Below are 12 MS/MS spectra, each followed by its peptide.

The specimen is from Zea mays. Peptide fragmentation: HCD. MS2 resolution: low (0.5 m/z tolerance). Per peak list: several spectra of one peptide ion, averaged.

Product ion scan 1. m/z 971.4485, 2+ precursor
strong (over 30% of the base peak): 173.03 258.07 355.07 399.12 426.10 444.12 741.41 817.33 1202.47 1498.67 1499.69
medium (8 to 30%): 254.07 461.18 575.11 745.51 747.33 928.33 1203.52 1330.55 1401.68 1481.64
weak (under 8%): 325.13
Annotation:
461.18,y4
575.11,y5
817.33,y8
1202.47,y11
1330.55,y12
1401.68,y13
1498.67,y14
173.03,b2
444.12,b5
1481.64,b15
258.07,y2-NH3
928.33,y9-NH3
355.07,b4-H2O
426.10,b5-H2O
1203.52,y11 isotope
1499.69,y14 isotope
Best match: ATEAAPAQEQQANGNGEQK - 90%
Molecular formula: C77H124N26O33
Calculated monoisotopic mass: 1940.8824 Da
From protein: Caffeoyl-CoA O-methyltransferase 1 (CCOAOMT1, Q9XGD6)

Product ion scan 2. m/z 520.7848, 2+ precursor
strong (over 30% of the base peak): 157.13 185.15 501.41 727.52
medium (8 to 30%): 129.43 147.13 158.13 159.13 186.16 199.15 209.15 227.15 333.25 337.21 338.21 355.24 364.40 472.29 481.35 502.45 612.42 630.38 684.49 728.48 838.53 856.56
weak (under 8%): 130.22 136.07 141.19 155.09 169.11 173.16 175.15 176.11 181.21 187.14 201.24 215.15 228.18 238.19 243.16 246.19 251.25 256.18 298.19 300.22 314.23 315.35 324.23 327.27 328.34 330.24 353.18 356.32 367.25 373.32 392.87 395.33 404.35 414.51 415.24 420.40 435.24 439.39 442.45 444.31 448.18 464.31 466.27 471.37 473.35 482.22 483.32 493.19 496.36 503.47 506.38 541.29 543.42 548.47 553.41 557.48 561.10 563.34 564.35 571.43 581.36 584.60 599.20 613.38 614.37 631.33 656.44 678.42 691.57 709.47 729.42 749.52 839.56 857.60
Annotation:
147.13,y1
246.19,y2
333.25,y3
404.35,y4
501.41,y5
630.38,y6
727.52,y7
364.40,y7++
856.56,y8
185.15,b2
314.23,b3
612.42,y6-H2O
709.47,y7-H2O
838.53,y8-H2O
157.13,a2
502.45,y5 isotope
631.33,y6 isotope
728.48,y7 isotope
857.60,y8 isotope
Best match: ALEPEPASVK - 99%
Molecular formula: C46H77N11O16
Calculated monoisotopic mass: 1039.5550 Da

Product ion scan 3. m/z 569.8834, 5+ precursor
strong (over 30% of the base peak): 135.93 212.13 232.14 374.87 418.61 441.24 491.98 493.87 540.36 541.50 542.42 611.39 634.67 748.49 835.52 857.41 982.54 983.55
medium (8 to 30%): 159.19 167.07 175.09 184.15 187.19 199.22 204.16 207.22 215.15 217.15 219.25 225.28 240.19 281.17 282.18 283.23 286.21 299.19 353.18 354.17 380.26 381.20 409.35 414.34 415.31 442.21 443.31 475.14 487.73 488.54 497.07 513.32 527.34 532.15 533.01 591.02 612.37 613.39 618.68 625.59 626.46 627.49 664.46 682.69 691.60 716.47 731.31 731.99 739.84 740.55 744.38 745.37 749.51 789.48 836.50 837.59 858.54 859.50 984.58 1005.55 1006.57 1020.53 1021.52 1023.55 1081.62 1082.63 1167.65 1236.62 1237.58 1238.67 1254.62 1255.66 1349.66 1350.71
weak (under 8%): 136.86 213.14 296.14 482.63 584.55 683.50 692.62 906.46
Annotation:
175.09,y1
441.24,y3
540.36,y4
611.39,y5
748.49,y6
374.87,y6++
835.52,y7
982.54,y8
491.98,y8++
1081.62,y9
541.50,y9++
591.02,y10++
634.67,y11++
691.60,y12++
493.87,y13+++
232.14,b2
744.38,b6
857.41,b7
1020.53,b8
1167.65,b9
584.55,b9++
1254.62,b10
286.21,y2-H2O
1236.62,b10-H2O
1349.66,b11-H2O
204.16,a2
612.37,y5 isotope
745.37,b6 isotope
749.51,y6 isotope
836.50,y7 isotope
858.54,b7 isotope
983.55,y8 isotope
1082.63,y9 isotope
1237.58,b10-H2O isotope
1350.71,b11-H2O isotope
Best match: AC[+57.0215]VFEHIYFSLPNSVVFSHAVHER - 99%
Molecular formula: C131H189N35O35S
Calculated monoisotopic mass: 2844.3806 Da

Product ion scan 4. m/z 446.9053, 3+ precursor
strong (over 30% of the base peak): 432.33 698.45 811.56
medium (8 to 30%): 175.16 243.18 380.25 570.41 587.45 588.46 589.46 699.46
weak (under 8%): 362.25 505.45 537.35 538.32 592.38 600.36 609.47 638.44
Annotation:
175.16,y1
432.33,y4
698.45,y6
811.56,y7
699.46,y6 isotope
Best match: AVEDILEHLGSR - 90%
Molecular formula: C57H95N17O20
Calculated monoisotopic mass: 1337.6939 Da

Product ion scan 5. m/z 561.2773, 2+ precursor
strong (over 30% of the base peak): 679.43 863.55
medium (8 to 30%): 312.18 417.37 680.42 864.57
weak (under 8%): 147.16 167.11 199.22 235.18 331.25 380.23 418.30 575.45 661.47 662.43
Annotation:
417.37,y3
679.43,y5
863.55,y7
661.47,y5-H2O
331.25,y5-H2O++
312.18,b3-H2O
418.30,y3 isotope
680.42,y5 isotope
864.57,y7 isotope
Best match: EEALDFIER - 90%
Molecular formula: C49H76N12O18
Calculated monoisotopic mass: 1120.5401 Da

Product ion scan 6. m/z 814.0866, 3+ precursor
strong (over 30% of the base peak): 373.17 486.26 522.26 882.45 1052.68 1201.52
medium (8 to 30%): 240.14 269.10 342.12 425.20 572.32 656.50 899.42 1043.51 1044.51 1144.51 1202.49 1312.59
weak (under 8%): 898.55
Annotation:
373.17,y3
486.26,y4
1043.51,y9
522.26,y9++
1144.51,y10
1201.52,y11
342.12,b4
899.42,b9
1312.59,y12-NH3
656.50,y12-H2O++
425.20,b5-H2O
882.45,b9-NH3
1044.51,y9 isotope
1202.49,y11 isotope
Best match: ANGVTDIVEVIQGTVEDVDLPEK - 90%
Molecular formula: C105H174N26O40
Calculated monoisotopic mass: 2439.2381 Da

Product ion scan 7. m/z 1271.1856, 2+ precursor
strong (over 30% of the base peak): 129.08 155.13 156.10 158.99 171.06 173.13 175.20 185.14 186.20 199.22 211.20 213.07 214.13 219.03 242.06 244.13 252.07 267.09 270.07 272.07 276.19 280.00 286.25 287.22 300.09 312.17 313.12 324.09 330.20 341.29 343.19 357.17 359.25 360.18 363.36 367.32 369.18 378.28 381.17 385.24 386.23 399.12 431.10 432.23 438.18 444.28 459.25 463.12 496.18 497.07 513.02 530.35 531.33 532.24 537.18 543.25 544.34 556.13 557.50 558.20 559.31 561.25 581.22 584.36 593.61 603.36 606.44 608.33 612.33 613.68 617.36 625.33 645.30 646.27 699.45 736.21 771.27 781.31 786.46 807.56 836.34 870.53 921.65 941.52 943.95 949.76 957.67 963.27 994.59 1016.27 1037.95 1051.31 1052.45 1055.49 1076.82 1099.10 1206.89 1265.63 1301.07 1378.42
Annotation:
381.17,y3
771.27,y6
941.52,y8
219.03,b2
603.36,b6
Best match: AFVDGLVPILEGYLLGIEFNSFK - 90%
Molecular formula: C123H185N25O33
Calculated monoisotopic mass: 2540.3567 Da

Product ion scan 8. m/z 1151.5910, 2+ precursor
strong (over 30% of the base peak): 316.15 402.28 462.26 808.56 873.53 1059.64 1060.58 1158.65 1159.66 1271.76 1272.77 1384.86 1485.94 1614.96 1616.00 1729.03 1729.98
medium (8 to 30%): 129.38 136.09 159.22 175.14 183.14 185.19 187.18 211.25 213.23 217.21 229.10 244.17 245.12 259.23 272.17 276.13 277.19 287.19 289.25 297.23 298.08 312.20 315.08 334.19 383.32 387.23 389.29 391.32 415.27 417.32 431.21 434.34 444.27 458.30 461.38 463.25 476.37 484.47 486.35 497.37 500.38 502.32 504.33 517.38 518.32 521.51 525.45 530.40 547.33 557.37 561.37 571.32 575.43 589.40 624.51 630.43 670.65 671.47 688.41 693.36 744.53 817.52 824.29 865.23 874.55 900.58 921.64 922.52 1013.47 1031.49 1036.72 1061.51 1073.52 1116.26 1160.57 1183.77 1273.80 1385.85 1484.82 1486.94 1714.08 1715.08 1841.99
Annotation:
175.14,y1
289.25,y2
402.28,y3
517.38,y4
630.43,y5
744.53,y6
873.53,y7
1059.64,y8
1158.65,y9
1271.76,y10
1384.86,y11
1485.94,y12
1614.96,y13
1714.08,y14
1841.99,y16
921.64,y16++
1116.26,y19++
185.19,b2
461.38,b4
518.32,b5
589.40,b6
688.41,b7
817.52,b8
1031.49,b10
571.32,b6-H2O
900.58,b9-H2O
561.37,a6
500.38,y4-NH3 or b5-H2O
159.22,W immonium
874.55,y7 isotope
1060.58,y8 isotope
1159.66,y9 isotope
1272.77,y10 isotope
1385.85,y11 isotope
1486.94,y12 isotope
1616.00,y13 isotope
1715.08,y14 isotope
Best match: ALEM[+15.9949]GAVETLIVWENLDINR - 99%
Molecular formula: C101H164N26O33S
Calculated monoisotopic mass: 2301.1675 Da

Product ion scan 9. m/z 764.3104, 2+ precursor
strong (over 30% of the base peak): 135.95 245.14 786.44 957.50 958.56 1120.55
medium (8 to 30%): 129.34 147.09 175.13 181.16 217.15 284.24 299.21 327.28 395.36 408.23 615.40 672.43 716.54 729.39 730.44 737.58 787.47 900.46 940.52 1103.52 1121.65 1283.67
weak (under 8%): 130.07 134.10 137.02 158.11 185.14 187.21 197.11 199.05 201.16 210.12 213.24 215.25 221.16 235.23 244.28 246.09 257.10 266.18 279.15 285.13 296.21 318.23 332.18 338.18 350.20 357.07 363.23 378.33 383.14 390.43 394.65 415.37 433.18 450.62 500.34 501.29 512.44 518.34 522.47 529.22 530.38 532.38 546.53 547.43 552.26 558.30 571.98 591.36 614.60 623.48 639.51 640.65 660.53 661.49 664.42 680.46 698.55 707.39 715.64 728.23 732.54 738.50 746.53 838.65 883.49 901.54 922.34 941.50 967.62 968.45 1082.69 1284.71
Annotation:
175.13,y1
338.18,y2
395.36,y3
558.30,y4
615.40,y5
672.43,y6
729.39,y7
786.44,y8
900.46,y9
957.50,y10
1120.55,y11
1283.67,y12
245.14,b2
408.23,b3
378.33,y3-NH3
883.49,y9-NH3
940.52,y10-NH3
1103.52,y11-NH3
217.15,a2
730.44,y7 isotope
787.47,y8 isotope
901.54,y9 isotope
941.50,y10-NH3 isotope
958.56,y10 isotope
1121.65,y11 isotope
1284.71,y12 isotope
Best match: DEYYGNGGGGYGYR - 99%
Molecular formula: C67H86N18O24
Calculated monoisotopic mass: 1526.6062 Da

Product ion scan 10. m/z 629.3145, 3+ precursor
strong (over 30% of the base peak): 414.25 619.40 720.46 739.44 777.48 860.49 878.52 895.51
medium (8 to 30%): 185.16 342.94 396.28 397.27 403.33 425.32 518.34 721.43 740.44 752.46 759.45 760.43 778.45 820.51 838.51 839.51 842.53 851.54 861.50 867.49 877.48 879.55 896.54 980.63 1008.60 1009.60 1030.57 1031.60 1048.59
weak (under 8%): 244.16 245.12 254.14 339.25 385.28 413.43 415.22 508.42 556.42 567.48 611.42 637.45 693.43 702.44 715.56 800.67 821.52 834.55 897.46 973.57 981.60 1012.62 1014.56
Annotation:
403.33,y3
518.34,y4
619.40,y5
720.46,y6
777.48,y7
878.52,y8
1048.59,y10
414.25,b3
739.44,b6
838.51,b7
895.51,b8
1008.60,b9
385.28,y3-H2O
702.44,y6-H2O
759.45,y7-H2O
973.57,y9-H2O
1030.57,y10-H2O
396.28,b3-H2O
820.51,b7-H2O
877.48,b8-H2O
415.22,b3 isotope
740.44,b6 isotope
778.45,y7 isotope
821.52,b7-H2O isotope
839.51,b7 isotope
879.55,y8 isotope
896.54,b8 isotope
1009.60,b9 isotope
1031.60,y10-H2O isotope
Best match: EFHPDLVGLTGTTDEVR - 99%
Molecular formula: C82H128N22O29
Calculated monoisotopic mass: 1884.9218 Da

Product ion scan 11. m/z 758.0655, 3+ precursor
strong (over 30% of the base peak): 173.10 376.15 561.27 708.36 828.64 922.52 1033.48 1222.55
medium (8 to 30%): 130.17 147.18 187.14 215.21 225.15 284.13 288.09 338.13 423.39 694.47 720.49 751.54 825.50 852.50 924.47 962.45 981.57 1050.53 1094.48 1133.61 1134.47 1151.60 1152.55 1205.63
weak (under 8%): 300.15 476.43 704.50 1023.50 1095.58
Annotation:
147.18,y1
561.27,y5
708.36,y6
922.52,y8
1050.53,y9
288.09,b3
1094.48,b10
1151.60,b11
1222.55,b12
1033.48,y9-NH3
962.45,b9-H2O
1133.61,b11-H2O
173.10,a2
1095.58,b10 isotope
1134.47,b11-H2O isotope
1152.55,b11 isotope
Best match: EASILHSIENGAQTLFDIVSK - 90%
Molecular formula: C100H162N26O34
Calculated monoisotopic mass: 2271.1747 Da

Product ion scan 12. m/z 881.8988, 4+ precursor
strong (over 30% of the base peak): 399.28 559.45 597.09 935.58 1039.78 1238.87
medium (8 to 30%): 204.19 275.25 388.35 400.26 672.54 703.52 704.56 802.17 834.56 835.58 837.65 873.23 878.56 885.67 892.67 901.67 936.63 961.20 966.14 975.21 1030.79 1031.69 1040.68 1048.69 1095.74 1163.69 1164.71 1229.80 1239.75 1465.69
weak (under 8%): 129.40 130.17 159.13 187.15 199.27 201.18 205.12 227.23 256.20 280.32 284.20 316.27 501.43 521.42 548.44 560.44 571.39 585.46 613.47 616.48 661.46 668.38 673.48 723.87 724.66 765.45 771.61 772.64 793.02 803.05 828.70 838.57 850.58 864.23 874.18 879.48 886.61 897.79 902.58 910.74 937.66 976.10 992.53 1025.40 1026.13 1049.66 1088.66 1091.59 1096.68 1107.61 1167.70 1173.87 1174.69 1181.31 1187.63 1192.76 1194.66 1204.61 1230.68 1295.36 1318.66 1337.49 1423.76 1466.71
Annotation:
204.19,y2
275.25,y3
388.35,y4
501.43,y5
616.48,y6
703.52,y7
834.56,y8
935.58,y9
1048.69,y10
1163.69,y11
1174.69,y22++
316.27,b3
873.23,b17++
1039.78,b20++
1238.87,b23++
187.15,y2-NH3
159.13,W immonium
704.56,y7 isotope
835.58,y8 isotope
936.63,y9 isotope
1049.66,y10 isotope
1164.71,y11 isotope
Best match: EEGSN[+0.9840]GDREMAAAFHAAGFEPWDITMSDLLAGK - 99%
Molecular formula: C152H226N40O53S2
Calculated monoisotopic mass: 3523.5660 Da